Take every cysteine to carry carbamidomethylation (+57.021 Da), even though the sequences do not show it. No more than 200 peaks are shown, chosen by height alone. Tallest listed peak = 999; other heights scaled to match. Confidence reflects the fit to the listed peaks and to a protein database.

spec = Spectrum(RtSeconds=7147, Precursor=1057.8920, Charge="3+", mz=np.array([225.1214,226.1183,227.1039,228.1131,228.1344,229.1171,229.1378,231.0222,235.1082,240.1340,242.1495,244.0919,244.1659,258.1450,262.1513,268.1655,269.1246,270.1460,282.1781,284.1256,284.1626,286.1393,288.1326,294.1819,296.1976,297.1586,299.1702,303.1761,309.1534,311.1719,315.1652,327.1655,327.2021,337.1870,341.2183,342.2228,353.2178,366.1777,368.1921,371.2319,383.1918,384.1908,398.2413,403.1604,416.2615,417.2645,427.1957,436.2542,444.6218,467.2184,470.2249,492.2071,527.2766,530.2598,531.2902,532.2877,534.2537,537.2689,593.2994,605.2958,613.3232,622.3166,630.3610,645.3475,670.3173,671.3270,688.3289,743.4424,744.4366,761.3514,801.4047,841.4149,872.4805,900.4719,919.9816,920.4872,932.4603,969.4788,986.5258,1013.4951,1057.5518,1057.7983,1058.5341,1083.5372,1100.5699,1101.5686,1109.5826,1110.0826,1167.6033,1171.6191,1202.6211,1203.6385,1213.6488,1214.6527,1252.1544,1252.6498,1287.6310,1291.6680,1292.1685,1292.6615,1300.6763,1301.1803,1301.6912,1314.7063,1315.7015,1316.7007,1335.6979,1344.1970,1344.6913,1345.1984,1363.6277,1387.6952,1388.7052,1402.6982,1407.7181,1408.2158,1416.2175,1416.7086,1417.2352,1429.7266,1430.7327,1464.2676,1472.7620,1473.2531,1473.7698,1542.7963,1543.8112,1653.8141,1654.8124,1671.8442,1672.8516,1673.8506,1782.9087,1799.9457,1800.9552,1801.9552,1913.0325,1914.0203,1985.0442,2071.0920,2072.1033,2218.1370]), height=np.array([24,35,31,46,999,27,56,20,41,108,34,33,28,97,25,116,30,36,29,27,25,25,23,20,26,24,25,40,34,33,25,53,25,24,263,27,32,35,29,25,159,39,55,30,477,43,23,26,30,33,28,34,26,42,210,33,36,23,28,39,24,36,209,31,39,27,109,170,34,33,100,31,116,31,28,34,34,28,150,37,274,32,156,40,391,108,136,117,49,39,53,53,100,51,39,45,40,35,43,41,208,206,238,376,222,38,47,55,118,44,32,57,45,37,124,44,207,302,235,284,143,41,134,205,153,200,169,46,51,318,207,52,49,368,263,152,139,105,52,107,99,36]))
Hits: {"NIIGSSPVADFSAIKELDTLNNEIVDLQR": "99%"}
PTMs: none; Monoisotopic mass: 3170.6459 Da; Intensity explained: 77%; Organism: Homo sapiens; Measured neutral mass: 3170.654 Da; Order taken from the database: N1-I2, A9-D10, S12-A13, Q28-R29
Assigned peaks: 228.1344 b2, 229.1171 internal LD, 229.1378 b2 isotope, 235.1082 internal FS, 240.1340 internal KE-H2O, 242.1495 internal LQ, 244.0919 internal NE, 258.1450 internal KE, 268.1655 internal PVA, 284.1626 internal SPV, 286.1393 internal VAD, 303.1761 y2, 341.2183 b3, 342.2228 b3 isotope, 383.1918 internal PVAD, 398.2413 b4, 416.2615 y3, 417.2645 y3 isotope, 530.2598 internal PVADF, 531.2902 y4, 613.3232 y5-NH3, 630.3610 y5, 743.4424 y6, 872.4805 y7, 900.4719 y15^2+, 986.5258 y8, 1083.5372 b11-H2O, 1100.5699 y9, 1101.5686 y9 isotope, 1109.5826 y19^2+, 1110.0826 y19^2+ isotope, 1202.6211 y21^2+, 1213.6488 y10, 1214.6527 y10 isotope, 1252.1544 y22^2+, 1252.6498 y22^2+ isotope, 1291.6680 y23-H2O^2+, 1292.1685 y23-H2O^2+ isotope, 1292.6615 y23-H2O^2+ 2nd isotope, 1300.6763 y23^2+, 1301.1803 y23^2+ isotope, 1301.6912 y23^2+ 2nd isotope, 1314.7063 y11, 1315.7015 y11 isotope, 1316.7007 y11 2nd isotope, 1335.6979 y24-NH3^2+, 1344.1970 y24^2+, 1344.6913 y24^2+ isotope, 1345.1984 y24^2+ 2nd isotope, 1387.6952 y25^2+, 1407.7181 y26-NH3^2+, 1408.2158 y26-NH3^2+ isotope, 1416.2175 y26^2+, 1416.7086 y26^2+ isotope, 1429.7266 y12, 1430.7327 y12 isotope, 1464.2676 y27-NH3^2+, 1472.7620 y27^2+, 1473.2531 y27^2+ isotope, 1542.7963 y13, 1543.8112 y13 isotope, 1653.8141 y14-H2O, 1654.8124 y14-NH3, 1671.8442 y14, 1672.8516 y14 isotope, 1673.8506 y14 2nd isotope, 1782.9087 y15-NH3, 1799.9457 y15, 1800.9552 y15 isotope, 1801.9552 y15 2nd isotope, 1913.0325 y16, 1914.0203 y16 isotope, 2071.0920 y18, 2072.1033 y18 isotope, 2218.1370 y19

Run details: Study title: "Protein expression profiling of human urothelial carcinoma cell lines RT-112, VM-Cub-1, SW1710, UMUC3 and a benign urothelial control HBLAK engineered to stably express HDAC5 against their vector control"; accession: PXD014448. The sample was taken from Homo sapiens. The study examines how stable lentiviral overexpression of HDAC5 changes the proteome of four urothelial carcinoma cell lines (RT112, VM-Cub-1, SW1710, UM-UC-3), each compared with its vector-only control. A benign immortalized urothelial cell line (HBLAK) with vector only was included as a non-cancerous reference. The sample: strain: VM-CUB-1; material: cultured cells; genotype: empty vector control; health: urothelial carcinoma; medium: DMEM GlutaMAX with 10% fetal calf serum. The peptides result from digestion with trypsin. The measurements used Q Exactive as the mass spectrometer and HCD for fragmentation.